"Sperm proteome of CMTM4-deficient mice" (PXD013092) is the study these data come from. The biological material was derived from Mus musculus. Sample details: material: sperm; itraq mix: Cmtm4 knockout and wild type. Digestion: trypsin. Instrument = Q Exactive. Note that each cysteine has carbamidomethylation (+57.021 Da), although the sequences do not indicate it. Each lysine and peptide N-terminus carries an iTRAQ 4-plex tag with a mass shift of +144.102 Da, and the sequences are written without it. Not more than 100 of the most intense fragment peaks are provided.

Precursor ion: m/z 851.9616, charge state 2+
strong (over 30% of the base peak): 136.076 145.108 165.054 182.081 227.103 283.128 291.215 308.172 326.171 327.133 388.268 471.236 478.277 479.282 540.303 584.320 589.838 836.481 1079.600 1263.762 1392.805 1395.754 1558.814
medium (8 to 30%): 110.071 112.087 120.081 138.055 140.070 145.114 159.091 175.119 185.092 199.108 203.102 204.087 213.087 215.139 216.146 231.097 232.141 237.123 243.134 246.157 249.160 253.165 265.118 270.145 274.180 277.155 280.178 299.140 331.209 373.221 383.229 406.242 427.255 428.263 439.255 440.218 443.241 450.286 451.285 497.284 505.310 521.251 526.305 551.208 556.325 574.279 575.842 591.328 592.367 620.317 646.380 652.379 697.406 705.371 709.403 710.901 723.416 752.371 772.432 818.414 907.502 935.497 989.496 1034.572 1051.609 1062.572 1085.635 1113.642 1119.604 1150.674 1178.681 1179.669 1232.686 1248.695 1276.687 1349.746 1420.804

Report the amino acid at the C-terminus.
Y, tyrosine.

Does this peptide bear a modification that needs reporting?
Negative.

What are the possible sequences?
#1 YYILRPEVIETY: 99%

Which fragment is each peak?
- 540.303: b7²⁺
- 182.081: y1
- 1079.600: b7
- 145.108: cleaved tag
- 584.320: b3
- 136.076: imm. Y
- 471.236: b2
- 1395.754: y11
- 836.481: b5-NH3
- 308.172: b1
- 326.171: internal-PEV
- 283.128: y2
- 589.838: b8²⁺
- 1392.805: a10
- 697.406: b4
- 1232.686: y10
- 1051.609: a7
- 1119.604: y9
- 646.380: b9²⁺
- 280.178: a1
- 710.901: b10²⁺
- 439.255: internal-PEVI
- 265.118: y2-H2O
- 556.325: a3
- 1062.572: b7-NH3
- 1420.804: b10
- 989.496: y8-NH3
- 112.087: imm. R-NH3
- 443.241: a2

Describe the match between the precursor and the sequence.
The theoretical value, m/z 851.9623, yields a relative error of -0.8 ppm.